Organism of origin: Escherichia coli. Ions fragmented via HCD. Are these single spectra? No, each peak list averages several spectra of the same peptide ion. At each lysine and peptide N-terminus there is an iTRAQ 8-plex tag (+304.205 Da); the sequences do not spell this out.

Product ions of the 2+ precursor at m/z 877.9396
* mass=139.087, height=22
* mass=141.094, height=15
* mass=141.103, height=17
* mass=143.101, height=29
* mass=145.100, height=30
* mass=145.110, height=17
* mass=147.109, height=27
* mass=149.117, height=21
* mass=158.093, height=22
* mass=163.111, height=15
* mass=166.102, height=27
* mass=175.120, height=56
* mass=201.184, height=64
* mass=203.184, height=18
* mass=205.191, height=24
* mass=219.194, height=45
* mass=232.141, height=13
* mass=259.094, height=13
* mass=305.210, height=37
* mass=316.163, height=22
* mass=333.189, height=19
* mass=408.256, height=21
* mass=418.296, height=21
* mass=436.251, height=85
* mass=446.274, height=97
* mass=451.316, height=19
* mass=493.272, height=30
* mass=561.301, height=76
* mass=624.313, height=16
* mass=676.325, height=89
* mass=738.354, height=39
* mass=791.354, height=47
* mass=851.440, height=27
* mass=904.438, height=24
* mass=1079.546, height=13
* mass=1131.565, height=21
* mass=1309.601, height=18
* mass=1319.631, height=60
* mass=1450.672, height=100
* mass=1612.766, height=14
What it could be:
1) MGMNIIN[Deamidated]DDITGR, 0.99
Modified residues: deamidation on N7; Molecular formula: C65[13C]7H123N20[15N]O25S2; Theoretical neutral mass: 1753.8646 Da; Explained intensity: 61%; Taxon: Escherichia coli
Ions assigned:
158.093  y1-NH3
175.120  y1
232.141  y2
305.210  whole tag
316.163  y3-NH3
333.189  y3
408.256  a1
436.251  b1
446.274  y4
493.272  b2
561.301  y5
624.313  b3
676.325  y6
738.354  b4
791.354  y7
851.440  b5
904.438  y8
1079.546  b7
1131.565  y10
1309.601  b9
1319.631  y12